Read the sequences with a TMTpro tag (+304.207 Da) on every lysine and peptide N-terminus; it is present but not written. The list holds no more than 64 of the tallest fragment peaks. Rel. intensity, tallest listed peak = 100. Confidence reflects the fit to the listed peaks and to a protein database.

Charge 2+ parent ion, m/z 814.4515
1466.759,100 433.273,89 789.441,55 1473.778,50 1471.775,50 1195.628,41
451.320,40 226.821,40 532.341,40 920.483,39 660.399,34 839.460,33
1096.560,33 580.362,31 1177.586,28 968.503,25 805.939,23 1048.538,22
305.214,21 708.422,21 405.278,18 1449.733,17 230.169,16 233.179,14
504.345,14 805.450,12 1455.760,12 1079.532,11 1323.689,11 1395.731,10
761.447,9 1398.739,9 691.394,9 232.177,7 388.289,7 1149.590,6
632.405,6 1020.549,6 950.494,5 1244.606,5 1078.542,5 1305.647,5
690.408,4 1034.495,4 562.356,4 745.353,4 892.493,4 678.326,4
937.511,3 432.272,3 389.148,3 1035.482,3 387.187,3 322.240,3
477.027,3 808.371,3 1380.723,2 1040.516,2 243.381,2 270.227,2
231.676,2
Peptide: QVQEMQEK (99%)
PTMs: only the fixed ones | Elemental formula: C57[13C]14H120N14[15N]4O22S | Calculated monoisotopic mass: 1626.8896 Da | Mass error: -0.7 ppm | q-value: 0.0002 | Protein match: Pilus assembly protein PilO (pilO, Q6MPI8) | Residues: 65-72 | Protein's organism: Bdellovibrio bacteriovorus | Order not shown by the fragments: none
Ion assignments:
tag ion	305.21
internal-QEM	389.15
a1	405.28
b1	433.27
y1	451.32
a2	504.35
b2	532.34
y2-H2O	562.36
y2	580.36
a3	632.41
b3	660.40
y3-H2O	690.41
y3-NH3	691.39
y3	708.42
a4	761.45
b4	789.44
prec-H2O 2+	805.45
prec-NH3 2+	805.94
y4	839.46
a5	892.49
b5	920.48
y5-H2O	950.49
y5	968.50
a6	1020.55
b6	1048.54
y6-H2O	1078.54
y6-NH3	1079.53
y6	1096.56
a7	1149.59
b7	1177.59
y7	1195.63

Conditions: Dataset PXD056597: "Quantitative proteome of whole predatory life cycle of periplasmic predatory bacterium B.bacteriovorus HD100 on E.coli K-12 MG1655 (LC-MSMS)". The biological material was derived from Bdellovibrio bacteriovorus HD100. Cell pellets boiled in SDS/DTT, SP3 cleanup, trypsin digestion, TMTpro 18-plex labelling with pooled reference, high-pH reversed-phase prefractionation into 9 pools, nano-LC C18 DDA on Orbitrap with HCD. Sample details: strain: HD100 and K-12 MG1655; material: cell pellet; genotype: wild type; medium: Ca/HEPES buffer. enzyme=trypsin. The spectra were recorded on Orbitrap Fusion Lumos.